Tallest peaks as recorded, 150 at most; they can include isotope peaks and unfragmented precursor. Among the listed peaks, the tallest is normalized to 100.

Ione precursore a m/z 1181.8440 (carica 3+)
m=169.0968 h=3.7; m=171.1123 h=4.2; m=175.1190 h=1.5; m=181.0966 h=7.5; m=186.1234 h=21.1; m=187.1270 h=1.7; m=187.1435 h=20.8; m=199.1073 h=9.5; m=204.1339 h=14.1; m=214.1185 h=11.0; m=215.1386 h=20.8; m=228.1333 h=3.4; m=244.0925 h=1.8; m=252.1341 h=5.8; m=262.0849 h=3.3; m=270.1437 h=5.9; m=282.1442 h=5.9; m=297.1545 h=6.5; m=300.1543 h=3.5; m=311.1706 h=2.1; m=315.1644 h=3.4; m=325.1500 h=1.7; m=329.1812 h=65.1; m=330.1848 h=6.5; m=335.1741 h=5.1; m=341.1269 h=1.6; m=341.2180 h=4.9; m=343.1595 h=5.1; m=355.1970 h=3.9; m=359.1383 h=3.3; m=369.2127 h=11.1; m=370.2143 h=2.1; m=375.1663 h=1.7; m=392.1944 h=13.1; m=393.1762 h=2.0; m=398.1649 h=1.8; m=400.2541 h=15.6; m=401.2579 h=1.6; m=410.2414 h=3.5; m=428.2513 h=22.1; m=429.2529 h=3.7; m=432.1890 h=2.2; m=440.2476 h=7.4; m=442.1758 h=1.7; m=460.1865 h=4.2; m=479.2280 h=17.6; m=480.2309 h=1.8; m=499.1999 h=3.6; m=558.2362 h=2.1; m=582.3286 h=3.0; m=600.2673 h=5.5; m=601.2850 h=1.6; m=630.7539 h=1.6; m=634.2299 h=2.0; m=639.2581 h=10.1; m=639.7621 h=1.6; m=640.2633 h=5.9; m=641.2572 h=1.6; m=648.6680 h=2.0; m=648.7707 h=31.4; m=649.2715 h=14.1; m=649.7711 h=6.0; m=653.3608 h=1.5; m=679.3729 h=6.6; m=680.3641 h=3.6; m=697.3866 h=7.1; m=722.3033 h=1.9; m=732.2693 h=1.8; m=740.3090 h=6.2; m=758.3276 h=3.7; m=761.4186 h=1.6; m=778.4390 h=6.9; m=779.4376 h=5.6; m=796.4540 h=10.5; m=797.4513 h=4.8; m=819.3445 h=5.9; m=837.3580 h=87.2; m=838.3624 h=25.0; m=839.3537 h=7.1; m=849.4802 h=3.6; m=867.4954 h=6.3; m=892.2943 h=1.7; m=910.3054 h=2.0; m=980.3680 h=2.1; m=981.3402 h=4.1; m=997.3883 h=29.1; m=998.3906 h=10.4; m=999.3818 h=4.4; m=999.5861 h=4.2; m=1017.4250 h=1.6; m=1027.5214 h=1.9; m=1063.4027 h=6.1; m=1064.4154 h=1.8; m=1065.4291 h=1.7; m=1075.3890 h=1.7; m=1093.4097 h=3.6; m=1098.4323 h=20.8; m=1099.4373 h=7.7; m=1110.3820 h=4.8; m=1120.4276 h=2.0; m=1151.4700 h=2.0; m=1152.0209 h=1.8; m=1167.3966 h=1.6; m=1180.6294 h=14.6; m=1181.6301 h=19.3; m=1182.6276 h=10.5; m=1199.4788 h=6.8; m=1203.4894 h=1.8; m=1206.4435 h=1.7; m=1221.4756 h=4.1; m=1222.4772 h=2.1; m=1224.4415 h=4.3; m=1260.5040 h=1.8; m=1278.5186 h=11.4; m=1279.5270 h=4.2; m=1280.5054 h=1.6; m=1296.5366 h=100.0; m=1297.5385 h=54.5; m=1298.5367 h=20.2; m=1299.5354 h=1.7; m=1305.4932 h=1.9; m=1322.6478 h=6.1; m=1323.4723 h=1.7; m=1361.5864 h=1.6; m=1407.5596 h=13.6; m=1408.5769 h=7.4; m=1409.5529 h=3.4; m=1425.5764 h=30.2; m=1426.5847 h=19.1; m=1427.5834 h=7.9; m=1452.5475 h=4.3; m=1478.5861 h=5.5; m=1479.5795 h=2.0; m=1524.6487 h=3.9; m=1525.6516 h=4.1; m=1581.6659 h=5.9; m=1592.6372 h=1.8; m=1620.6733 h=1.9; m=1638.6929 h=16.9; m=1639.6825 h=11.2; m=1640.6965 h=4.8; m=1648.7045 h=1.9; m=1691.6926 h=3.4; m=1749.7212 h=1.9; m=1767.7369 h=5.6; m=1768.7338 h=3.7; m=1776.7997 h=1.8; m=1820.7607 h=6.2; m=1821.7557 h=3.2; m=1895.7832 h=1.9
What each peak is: 204.13 [y(2) +GK], 335.17 [y(3) +M], 392.19 [y(4) +G], 479.23 [y(5) +S], 639.26 [y(6) +C[Carbamidomethyl]], 740.31 [y(7) +T], 837.36 [y(8) +P], 997.39 [y(9) +C[Carbamidomethyl]], 499.20 [y(9)(2+)], 1098.43 [y(10) +T], 1199.48 [y(11) +T], 1296.54 [y(12) +P], 648.77 [y(12)(2+)], 1425.58 [y(13) +E], 1524.65 [y(14) +V], 1581.67 [y(15) +G], 1638.69 [y(16) +G], 1767.74 [y(17) +E], 1895.78 [y(19) +GA], 215.14 [b(2) +TI], 329.18 [b(3) +N], 428.25 [b(4) +V], 697.39 [b(7) +PTA], 796.45 [b(8) +V], 867.50 [b(9) +A], 1027.52 [b(10) +C[Carbamidomethyl]], 1776.80 [b(18)], 186.12 [y(2)-18], 375.17 [y(4)-17], 819.34 [y(8)-18], 980.37 [y(9)-17], 1278.52 [y(12)-18], 1407.56 [y(13)-18], 1620.67 [y(16)-18], 1749.72 [y(17)-18], 1820.76 [y(18)-18], 311.17 [b(3)-18], 410.24 [b(4)-18], 679.37 [b(7)-18], 680.36 [b(7)-17], 778.44 [b(8)-18], 849.48 [b(9)-18], 187.14 [a(2)], 400.25 [a(4)], 171.11 [int AV], 181.10 [int PT-18], 199.11 [int PT], 214.12 [int NV], 228.13 [int IN], 244.09 [int EGG], 252.13 [int PTA-18], 262.08 [int TC[Carbamidomethyl]], 270.14 [int PTA], 282.14 [int PTT-18], 300.15 [int PTT], 341.13 [int TC[Carbamidomethyl]P-18], 343.16 [int EGGV], 359.14 [int TC[Carbamidomethyl]P], 369.21 [int VPTA], 440.25 [int PTAVA], 460.19 [int PTTC[Carbamidomethyl]], 634.23 [int PTC[Carbamidomethyl]SGM], 187.13 [y(2)-18 iso1], 330.18 [b(3) iso1], 370.21 [int VPTA iso1], 401.26 [a(4) iso1], 429.25 [b(4) iso1], 480.23 [y(5) iso1], 640.26 [y(6) iso1], 649.27 [y(12)(2+) iso1], 649.77 [y(12)(2+) iso2], 779.44 [b(8)-18 iso1], 797.45 [b(8) iso1], 838.36 [y(8) iso1], 998.39 [y(9) iso1], 1099.44 [y(10) iso1], 1279.53 [y(12)-18 iso1], 1297.54 [y(12) iso1], 1298.54 [y(12) iso2], 1299.54 [y(12) iso3], 1426.58 [y(13) iso1], 1427.58 [y(13) iso2], 1525.65 [y(14) iso1], 1639.68 [y(16) iso1], 1640.70 [y(16) iso2], 1768.73 [y(17) iso1], 1821.76 [y(18)-18 iso1]
Top hit: TINVPTAVAC[Carbamidomethyl]SSC[Carbamidomethyl]EGTGAEGGVEPTTC[Carbamidomethyl]PTC[Carbamidomethyl]SGMGK
Estimated confidence: 99%
PTMs: carbamidomethylation on C10, carbamidomethylation on C13, carbamidomethylation on C27 and carbamidomethylation on C30; Calculated monoisotopic mass: 3542.5092 Da; Mass error: +0.3 ppm; Matched intensity: 82%; From protein: Chaperone protein DnaJ (dnaJ, Q5LWJ5); Organism: Ruegeria pomeroyi; Measured neutral mass: 3542.510 Da; Residues whose order the peaks leave open: T1-I2, P5-A7, S11-T16, G17-A18, G34-K35

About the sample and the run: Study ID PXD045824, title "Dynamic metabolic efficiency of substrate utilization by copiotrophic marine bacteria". The study's record names Alteromonas macleodii and Ruegeria pomeroyi DSS-3. Conditions of this sample: strain: DSS-3; material: cells; medium: acetate. Cleaved with trypsin. MS used: Orbitrap Fusion.